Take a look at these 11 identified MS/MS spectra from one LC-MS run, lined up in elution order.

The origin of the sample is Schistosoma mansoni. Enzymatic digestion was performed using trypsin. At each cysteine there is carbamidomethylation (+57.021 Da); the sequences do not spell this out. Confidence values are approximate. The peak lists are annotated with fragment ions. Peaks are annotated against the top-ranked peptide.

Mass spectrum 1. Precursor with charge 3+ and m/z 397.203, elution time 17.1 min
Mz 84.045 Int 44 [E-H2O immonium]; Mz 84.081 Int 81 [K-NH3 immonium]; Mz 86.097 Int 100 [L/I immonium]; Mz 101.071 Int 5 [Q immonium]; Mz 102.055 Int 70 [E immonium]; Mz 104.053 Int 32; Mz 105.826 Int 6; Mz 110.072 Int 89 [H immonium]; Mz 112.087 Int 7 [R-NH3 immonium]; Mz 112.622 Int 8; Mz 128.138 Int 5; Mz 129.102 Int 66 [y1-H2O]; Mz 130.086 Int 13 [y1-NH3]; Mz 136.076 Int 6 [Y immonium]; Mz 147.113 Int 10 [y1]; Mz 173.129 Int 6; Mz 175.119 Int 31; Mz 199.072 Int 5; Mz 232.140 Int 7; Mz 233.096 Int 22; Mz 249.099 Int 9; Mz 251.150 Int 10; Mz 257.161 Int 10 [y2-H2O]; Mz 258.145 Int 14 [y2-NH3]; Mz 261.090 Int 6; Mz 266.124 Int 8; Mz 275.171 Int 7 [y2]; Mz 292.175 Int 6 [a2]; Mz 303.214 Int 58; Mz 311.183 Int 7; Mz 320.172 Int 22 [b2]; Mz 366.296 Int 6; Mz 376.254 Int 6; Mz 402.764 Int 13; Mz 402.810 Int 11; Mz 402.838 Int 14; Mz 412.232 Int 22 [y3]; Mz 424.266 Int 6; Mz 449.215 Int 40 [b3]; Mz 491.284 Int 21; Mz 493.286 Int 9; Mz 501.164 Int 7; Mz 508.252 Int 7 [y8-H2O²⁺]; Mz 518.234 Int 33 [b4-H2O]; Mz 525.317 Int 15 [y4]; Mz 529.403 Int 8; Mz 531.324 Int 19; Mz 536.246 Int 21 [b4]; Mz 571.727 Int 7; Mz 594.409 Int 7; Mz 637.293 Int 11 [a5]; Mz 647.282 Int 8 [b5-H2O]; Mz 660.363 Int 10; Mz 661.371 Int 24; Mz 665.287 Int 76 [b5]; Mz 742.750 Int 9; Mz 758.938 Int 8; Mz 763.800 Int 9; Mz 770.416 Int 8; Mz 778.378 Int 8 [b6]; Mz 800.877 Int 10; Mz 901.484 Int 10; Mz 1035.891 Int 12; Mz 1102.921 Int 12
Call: RYESELHQK (very high)
Cleavages seen: 7 of 8
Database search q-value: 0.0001
Neutral mass: 1188.587 Da

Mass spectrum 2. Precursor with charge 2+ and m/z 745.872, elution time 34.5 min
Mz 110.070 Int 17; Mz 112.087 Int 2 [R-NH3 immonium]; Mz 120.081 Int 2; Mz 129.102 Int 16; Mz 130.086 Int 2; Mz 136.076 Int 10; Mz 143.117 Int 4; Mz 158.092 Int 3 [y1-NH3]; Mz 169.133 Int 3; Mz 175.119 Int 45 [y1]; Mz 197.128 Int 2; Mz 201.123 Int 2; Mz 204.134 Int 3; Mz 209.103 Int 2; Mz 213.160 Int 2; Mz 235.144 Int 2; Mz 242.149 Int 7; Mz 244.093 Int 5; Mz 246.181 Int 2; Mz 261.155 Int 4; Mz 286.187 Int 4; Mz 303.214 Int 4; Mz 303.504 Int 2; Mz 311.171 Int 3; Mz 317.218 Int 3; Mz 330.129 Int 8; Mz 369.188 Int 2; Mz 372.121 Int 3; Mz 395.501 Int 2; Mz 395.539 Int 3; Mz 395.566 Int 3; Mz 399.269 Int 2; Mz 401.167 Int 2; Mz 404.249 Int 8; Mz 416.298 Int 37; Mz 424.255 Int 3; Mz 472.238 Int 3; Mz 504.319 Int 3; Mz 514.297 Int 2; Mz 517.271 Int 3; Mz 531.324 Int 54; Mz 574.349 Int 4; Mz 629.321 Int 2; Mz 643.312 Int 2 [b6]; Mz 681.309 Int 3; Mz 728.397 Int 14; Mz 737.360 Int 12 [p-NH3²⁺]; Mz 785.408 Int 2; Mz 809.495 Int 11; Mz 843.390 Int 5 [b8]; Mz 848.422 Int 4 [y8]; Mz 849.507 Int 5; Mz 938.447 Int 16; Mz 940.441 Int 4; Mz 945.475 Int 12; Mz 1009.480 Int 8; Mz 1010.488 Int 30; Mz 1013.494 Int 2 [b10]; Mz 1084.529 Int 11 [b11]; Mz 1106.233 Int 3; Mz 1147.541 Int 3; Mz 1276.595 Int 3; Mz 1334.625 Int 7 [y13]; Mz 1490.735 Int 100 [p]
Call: RATNAEAEVAAMTR (high)
Cleavages seen: 6 of 13
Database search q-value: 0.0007
Neutral mass: 1489.729 Da

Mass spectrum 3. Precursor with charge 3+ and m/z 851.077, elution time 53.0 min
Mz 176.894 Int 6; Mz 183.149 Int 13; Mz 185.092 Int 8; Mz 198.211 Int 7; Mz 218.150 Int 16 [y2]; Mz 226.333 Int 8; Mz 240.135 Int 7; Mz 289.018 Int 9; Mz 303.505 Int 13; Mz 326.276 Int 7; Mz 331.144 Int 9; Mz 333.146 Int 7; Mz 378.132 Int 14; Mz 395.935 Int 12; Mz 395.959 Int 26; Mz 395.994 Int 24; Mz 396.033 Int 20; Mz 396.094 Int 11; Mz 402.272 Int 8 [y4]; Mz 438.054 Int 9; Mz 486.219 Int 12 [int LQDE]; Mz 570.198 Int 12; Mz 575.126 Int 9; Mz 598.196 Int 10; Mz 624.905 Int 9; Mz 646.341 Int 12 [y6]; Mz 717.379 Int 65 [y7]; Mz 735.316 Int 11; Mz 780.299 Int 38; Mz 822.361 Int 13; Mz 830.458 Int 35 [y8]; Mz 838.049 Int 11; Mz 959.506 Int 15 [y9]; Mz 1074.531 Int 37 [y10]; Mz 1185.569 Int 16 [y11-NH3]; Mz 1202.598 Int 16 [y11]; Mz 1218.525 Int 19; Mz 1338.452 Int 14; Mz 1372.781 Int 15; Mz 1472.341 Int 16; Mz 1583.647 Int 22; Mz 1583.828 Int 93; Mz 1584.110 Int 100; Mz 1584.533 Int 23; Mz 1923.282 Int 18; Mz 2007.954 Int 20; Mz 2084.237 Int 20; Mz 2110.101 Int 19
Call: SKLNDNAGYDASLQDELAEDAIAK (high)
Cleavages seen: 8 of 23
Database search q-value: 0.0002
Neutral mass: 2550.209 Da

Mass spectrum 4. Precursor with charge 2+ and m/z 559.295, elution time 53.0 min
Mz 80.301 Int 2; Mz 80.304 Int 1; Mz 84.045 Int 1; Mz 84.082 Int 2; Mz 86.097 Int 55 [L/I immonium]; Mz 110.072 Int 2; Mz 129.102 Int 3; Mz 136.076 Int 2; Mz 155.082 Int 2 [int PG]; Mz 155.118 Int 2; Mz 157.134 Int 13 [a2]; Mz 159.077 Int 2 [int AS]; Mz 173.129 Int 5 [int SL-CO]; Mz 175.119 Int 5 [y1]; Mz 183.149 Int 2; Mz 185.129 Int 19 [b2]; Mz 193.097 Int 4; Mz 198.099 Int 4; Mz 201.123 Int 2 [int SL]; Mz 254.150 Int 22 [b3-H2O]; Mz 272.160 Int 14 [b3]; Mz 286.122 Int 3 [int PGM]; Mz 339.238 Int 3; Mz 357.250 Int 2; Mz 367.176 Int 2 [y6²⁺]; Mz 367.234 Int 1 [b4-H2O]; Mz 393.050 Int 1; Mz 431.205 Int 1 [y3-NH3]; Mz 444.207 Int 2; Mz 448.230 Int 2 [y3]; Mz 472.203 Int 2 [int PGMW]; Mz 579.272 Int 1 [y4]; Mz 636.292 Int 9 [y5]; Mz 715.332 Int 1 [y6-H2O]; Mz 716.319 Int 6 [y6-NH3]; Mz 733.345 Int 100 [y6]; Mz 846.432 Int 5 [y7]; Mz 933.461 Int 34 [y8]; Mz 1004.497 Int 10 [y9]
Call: IASLPGMWSR (very high)
Cleavages seen: 8 of 9
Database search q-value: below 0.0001
Neutral mass: 1116.575 Da

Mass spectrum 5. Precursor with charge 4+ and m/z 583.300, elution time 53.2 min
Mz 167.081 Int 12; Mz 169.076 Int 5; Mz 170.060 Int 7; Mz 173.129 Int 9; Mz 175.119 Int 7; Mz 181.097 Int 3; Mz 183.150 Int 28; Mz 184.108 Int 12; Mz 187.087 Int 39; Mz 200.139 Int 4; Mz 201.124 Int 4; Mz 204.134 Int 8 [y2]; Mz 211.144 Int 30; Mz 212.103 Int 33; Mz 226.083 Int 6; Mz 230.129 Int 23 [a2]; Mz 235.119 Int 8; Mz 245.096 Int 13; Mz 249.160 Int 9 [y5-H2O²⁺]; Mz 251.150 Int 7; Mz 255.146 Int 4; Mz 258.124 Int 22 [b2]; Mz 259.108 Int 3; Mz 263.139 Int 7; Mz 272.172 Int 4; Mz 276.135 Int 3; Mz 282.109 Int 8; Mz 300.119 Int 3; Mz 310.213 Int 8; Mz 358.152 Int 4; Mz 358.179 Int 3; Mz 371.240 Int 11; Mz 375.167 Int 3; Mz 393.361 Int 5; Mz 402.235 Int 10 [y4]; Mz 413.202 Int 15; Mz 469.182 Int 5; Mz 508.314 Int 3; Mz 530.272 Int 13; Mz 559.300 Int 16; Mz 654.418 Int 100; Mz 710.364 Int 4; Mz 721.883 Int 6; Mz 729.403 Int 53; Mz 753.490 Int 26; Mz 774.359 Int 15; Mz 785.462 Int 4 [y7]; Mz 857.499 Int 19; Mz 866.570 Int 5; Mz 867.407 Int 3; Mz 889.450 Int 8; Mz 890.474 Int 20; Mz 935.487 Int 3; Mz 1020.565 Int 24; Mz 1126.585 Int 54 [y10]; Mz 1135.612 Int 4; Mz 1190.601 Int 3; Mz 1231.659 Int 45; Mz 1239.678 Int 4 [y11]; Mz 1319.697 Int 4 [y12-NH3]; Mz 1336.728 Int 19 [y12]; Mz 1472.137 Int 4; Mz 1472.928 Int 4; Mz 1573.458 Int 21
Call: AWENGWLHPIPDENRIPTGK (high)
Cleavages seen: 7 of 19
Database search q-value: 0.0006
Neutral mass: 2329.171 Da

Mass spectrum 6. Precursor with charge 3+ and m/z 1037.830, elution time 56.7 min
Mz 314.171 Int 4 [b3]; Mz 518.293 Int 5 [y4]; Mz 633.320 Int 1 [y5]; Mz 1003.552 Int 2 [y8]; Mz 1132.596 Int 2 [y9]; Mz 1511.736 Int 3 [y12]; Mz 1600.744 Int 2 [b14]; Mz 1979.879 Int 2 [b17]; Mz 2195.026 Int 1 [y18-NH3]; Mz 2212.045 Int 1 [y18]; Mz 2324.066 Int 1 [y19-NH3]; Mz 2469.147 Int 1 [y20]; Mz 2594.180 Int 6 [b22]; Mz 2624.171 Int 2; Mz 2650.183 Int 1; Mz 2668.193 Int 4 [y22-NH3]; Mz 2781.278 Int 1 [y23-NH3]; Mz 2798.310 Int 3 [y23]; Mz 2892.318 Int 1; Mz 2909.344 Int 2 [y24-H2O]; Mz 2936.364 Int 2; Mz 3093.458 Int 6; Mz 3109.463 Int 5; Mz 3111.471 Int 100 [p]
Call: ALEISEQESAQREESYEETIRDLTER (high)
Cleavages seen: 8 of 25
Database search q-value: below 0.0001
Neutral mass: 3110.468 Da

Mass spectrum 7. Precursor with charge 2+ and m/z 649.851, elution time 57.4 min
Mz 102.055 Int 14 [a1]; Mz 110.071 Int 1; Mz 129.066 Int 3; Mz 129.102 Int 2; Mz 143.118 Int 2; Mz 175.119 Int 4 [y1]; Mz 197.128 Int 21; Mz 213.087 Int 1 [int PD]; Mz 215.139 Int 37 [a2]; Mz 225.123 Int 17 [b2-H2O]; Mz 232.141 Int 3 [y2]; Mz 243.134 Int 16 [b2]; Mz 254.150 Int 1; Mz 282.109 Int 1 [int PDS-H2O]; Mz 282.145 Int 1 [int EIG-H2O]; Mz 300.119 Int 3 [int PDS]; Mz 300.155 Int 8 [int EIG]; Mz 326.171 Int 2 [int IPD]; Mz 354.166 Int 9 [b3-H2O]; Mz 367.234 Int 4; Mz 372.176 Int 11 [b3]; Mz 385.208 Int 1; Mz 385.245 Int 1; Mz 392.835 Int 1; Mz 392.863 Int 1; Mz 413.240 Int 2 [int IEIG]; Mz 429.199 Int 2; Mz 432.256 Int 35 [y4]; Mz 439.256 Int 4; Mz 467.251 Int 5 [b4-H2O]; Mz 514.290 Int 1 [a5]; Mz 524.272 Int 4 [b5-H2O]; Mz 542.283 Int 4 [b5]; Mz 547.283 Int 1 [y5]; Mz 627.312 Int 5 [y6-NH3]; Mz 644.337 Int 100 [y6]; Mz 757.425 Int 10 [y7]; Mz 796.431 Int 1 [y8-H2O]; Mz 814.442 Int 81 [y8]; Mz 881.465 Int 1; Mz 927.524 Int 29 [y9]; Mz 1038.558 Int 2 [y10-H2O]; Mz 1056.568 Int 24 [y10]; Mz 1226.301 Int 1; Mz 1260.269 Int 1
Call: EIEIGIPDSIGR (very high)
Cleavages seen: 9 of 11
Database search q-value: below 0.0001
Neutral mass: 1297.687 Da

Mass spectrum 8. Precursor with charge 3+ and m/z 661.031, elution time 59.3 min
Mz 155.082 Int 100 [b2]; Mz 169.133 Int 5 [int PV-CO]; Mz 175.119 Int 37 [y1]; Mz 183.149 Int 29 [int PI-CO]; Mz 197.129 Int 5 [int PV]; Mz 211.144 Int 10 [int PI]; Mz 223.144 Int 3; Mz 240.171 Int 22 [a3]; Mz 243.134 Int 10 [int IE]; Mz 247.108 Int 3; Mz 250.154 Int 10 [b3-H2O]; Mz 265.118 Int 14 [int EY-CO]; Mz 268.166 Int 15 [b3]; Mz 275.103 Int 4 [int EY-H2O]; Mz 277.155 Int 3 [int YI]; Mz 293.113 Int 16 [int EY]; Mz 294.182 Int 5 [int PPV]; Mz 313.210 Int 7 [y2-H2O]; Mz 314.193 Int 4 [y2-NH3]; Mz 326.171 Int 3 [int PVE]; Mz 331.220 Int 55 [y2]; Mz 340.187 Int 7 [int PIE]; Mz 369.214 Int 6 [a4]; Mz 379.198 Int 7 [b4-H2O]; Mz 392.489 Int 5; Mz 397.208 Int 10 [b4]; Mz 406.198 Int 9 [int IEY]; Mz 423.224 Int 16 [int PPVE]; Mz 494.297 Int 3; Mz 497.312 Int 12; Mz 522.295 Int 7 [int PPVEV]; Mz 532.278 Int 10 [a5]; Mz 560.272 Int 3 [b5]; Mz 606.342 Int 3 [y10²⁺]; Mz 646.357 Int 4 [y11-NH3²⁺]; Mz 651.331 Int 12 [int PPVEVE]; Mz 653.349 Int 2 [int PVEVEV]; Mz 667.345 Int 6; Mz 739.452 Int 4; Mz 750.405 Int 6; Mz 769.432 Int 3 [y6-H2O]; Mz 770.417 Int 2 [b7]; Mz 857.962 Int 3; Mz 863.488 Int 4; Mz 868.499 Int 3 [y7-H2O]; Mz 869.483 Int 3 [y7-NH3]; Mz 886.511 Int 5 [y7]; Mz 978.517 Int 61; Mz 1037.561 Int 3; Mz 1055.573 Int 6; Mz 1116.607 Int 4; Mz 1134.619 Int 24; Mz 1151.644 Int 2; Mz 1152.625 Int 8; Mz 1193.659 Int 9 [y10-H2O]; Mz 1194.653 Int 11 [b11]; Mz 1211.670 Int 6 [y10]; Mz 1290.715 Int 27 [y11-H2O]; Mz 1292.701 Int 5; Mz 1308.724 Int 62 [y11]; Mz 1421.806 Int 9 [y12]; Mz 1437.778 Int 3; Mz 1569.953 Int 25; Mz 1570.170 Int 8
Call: GPIEYIPPVEVEVIDRR (very high)
Cleavages seen: 10 of 16
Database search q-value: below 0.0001
Neutral mass: 1980.071 Da

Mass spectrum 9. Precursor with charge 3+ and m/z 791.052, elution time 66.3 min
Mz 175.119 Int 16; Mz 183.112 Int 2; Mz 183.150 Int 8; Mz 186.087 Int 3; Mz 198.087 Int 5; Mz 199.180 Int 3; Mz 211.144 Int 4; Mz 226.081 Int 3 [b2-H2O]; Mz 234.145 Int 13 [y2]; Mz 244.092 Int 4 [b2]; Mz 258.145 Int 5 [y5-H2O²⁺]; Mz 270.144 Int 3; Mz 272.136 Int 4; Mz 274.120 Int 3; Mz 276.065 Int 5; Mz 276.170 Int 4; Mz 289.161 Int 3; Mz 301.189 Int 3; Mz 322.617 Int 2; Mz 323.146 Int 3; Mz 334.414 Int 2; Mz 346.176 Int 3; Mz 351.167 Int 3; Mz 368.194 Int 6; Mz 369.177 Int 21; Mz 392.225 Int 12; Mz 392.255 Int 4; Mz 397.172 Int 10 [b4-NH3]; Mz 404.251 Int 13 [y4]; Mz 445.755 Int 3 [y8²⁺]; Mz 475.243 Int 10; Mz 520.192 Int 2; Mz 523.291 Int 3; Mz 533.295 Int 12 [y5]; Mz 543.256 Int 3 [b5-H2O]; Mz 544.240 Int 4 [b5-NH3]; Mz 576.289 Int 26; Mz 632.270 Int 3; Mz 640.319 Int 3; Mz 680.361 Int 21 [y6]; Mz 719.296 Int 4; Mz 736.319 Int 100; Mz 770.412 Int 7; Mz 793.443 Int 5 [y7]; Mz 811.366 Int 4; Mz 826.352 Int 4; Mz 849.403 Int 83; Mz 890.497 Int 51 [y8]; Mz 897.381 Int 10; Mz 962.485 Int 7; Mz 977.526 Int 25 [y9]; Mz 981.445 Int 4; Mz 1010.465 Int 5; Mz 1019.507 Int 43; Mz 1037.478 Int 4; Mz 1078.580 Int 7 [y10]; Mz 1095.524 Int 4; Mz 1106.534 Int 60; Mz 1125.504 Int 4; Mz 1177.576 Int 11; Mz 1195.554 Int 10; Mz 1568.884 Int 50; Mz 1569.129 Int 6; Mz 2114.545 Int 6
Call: QDGIFKIDCDTTSPLFEGLSK (high)
Cleavages seen: 9 of 20
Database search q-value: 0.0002
Neutral mass: 2370.134 Da

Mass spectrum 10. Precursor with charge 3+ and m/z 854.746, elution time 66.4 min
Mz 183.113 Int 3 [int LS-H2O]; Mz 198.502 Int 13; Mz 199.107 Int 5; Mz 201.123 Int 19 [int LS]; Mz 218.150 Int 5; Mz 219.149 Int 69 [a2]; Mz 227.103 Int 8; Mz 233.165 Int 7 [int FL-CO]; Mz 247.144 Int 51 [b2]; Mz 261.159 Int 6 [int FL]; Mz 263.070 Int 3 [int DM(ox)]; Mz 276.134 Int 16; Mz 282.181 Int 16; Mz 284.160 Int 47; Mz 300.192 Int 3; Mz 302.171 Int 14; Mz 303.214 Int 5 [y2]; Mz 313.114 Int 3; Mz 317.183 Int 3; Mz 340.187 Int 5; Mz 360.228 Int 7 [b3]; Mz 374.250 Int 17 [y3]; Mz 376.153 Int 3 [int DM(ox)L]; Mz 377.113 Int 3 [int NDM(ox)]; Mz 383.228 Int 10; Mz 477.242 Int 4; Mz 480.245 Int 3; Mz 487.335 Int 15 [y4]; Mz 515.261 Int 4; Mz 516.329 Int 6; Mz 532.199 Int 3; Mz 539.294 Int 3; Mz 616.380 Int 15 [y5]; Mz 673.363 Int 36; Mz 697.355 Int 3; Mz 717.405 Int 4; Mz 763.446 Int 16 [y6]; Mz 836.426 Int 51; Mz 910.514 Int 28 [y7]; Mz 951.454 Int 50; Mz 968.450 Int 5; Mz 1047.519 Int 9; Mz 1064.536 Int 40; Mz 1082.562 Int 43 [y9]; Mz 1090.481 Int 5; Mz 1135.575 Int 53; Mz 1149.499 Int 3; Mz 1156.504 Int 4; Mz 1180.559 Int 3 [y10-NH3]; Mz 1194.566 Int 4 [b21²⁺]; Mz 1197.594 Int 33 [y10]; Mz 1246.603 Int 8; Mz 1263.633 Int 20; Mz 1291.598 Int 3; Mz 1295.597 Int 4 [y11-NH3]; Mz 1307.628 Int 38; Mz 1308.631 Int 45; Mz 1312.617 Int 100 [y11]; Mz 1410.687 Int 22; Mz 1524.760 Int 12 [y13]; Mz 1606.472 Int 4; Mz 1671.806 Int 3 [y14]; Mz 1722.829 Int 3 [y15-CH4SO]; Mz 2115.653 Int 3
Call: VFLSNTNDM(ox)LVDDGDFFEIAKR (very high)
Cleavages seen: 14 of 21
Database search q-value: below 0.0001
Neutral mass: 2561.216 Da

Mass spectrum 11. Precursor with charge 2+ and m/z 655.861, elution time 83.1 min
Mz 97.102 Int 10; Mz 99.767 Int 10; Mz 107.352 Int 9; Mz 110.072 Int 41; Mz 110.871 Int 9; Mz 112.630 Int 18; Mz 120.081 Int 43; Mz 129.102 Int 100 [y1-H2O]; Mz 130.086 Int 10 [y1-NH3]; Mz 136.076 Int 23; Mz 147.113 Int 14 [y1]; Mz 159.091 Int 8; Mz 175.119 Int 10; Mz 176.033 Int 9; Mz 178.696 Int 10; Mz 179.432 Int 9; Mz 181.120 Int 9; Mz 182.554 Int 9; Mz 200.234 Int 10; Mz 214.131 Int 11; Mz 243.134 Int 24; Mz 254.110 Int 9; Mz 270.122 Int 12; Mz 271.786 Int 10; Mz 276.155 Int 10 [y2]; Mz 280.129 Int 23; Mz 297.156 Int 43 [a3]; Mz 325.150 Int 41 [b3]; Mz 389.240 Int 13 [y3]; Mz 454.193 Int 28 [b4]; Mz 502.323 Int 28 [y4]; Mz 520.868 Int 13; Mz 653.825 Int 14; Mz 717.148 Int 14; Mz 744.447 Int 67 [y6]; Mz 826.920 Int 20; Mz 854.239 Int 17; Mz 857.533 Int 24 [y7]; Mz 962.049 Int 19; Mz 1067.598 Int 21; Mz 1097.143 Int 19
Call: (pyro)-QNVEILELLEK (high)
Cleavages seen: 7 of 10
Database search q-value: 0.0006
Neutral mass: 1309.707 Da